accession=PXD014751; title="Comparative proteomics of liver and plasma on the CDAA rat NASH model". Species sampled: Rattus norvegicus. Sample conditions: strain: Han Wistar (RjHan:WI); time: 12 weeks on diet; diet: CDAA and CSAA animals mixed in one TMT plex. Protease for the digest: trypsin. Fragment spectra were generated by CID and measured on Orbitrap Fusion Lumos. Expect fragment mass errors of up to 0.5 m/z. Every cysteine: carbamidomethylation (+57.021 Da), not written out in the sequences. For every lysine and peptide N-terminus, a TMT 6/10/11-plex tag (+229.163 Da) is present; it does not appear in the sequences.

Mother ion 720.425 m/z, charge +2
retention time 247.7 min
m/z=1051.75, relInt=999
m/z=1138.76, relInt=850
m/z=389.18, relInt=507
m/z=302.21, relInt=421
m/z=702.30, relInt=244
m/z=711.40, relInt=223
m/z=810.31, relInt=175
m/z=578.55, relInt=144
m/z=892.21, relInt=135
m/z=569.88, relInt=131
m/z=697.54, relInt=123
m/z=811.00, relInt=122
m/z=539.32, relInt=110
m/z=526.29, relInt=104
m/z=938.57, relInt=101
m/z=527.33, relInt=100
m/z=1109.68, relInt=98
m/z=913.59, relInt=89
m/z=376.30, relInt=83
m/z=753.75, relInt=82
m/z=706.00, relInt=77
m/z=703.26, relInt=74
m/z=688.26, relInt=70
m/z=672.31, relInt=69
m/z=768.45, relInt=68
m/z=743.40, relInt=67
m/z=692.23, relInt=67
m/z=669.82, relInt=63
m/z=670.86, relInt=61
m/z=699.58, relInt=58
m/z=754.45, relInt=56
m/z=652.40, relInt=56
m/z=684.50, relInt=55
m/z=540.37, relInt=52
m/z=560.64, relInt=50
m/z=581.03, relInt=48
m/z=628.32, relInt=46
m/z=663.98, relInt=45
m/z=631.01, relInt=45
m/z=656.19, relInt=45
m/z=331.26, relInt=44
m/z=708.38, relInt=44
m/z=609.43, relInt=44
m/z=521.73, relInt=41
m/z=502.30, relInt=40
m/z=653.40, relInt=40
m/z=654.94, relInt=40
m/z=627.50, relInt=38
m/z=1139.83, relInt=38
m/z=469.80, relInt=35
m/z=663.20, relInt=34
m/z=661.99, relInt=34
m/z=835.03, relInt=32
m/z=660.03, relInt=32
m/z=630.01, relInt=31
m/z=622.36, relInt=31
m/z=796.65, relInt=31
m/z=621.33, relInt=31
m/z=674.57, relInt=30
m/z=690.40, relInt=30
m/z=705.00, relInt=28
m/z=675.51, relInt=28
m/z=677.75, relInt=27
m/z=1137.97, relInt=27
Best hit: TPVGIAGLISPW
Match confidence: 99%
Runners-up: none found
Molecular formula: C66[13C]4H111N14[15N]O17 | Share of listed intensity explained: 55% | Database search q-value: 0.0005
Peaks accounted for: [(1051.75, "b9"), (1138.76, "b10"), (389.18, "y3"), (302.21, "y2"), (711.40, "precursor-H2O++"), (697.54, "b5"), (938.57, "b8"), (527.33, "b3"), (1109.68, "y11"), (913.59, "y9"), (768.45, "b6"), (743.40, "y7"), (331.26, "b1"), (502.30, "y4"), (1139.83, "b10 isotope")]